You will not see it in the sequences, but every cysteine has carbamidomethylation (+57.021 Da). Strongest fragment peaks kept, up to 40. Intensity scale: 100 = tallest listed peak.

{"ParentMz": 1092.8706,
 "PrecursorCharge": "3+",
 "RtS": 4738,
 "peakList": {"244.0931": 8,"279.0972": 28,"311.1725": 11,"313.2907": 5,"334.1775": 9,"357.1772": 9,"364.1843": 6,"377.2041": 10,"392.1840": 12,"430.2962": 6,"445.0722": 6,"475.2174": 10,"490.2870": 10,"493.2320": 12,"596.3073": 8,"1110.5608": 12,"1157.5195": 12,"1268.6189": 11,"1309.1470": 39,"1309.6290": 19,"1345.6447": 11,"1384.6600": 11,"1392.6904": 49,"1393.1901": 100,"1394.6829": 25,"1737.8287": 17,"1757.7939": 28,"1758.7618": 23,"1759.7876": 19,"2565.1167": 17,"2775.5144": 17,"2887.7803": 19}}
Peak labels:
279.10	b2
311.17	internal-PNV
364.18	a3
377.20	y3
392.18	b3
475.22	b4-H2O
490.29	y4
493.23	b4
1110.56	y9
1384.66	y12-NH3
1392.69	y24 2+
1393.19	y24 2+ 13C
Top candidate: YDITPAPNVVELDRYEYGAELQSYLTEK
Chance of being right: 60%

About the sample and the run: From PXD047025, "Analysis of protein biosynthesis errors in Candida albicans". Organism(s): Candida albicans. Sample details: strain: T0; genotype: wild type; material: cells; medium: YPD; time: exponential phase (OD 1.0-1.5). The peptides come from proteins digested with trypsin. Note that the instrument was Q Exactive.